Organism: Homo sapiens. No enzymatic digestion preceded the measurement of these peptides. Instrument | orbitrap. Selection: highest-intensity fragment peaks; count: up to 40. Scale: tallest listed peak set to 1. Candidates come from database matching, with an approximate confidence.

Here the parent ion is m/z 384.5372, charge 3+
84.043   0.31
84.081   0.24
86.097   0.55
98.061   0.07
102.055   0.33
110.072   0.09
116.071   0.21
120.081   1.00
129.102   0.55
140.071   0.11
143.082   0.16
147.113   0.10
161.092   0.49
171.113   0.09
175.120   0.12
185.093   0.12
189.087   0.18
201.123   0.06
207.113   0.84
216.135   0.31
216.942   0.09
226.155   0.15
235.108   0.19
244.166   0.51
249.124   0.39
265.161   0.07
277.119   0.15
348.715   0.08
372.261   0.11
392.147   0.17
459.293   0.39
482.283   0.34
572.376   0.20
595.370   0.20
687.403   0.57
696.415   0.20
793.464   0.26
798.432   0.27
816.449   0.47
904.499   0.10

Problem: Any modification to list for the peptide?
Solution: Nope.

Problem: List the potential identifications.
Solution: TSFEDLSKPK
Reliability: very high, 99%
Other candidates: -

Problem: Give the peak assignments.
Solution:
120.081  F immonium
207.113  internal-SF-CO
687.403  y6
129.102  y1-H2O
86.097  L/I immonium
244.166  y2
161.092  a2
816.449  y7
459.293  y4
249.124  internal-FE-CO
102.055  E immonium
84.043  E-H2O immonium
216.135  internal-SK
798.432  y7-H2O
84.081  K-NH3 immonium
572.376  y5
235.108  internal-SF
189.087  b2
392.147  internal-FED
277.119  internal-FE
226.155  y2-H2O
372.261  y3
147.113  y1
201.123  internal-LS